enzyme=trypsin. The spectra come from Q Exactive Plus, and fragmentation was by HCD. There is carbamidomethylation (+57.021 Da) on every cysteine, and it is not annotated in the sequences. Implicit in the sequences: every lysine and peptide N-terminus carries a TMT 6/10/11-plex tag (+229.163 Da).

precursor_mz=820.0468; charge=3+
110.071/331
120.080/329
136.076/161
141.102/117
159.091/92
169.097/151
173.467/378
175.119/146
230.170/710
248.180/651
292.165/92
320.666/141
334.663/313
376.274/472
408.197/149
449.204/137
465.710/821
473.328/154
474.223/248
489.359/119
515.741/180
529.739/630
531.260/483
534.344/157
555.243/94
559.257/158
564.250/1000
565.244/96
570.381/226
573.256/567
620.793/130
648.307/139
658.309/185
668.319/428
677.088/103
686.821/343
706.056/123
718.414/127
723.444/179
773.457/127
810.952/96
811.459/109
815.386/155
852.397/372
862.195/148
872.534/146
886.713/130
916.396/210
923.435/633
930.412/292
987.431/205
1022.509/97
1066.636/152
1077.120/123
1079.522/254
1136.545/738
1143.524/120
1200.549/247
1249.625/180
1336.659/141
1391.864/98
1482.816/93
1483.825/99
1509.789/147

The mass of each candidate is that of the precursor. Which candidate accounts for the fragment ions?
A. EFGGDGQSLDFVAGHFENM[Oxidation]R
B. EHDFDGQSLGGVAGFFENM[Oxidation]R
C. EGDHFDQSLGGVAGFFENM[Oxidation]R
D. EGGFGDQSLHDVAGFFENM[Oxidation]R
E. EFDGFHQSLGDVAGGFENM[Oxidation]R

C

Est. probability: 0.99
Fragment ions: 564.25 b8-18^2, 465.71 b6^2, 1136.55 y11-64, 230.17 cleaved tag, 923.44 y8-64, 529.74 b7^2, 573.26 b8^2, 531.26 b3, 668.32 b4, 852.40 y7-64, 686.82 b11^2, 110.07 Imm-H, 120.08 Imm-F, 334.66 b4^2, 930.41 b6, 1079.52 y10-64, 1200.55 y11, 916.40 y7, 987.43 y8, 658.31 b10^2, 1249.63 y12-64, 815.39 b5, 408.20 b5^2, 175.12 y1, 1336.66 y13-64, 648.31 y12-18^2, 620.79 b9-18^2, 1143.52 y10, 1022.51 y9-64, 565.24 y4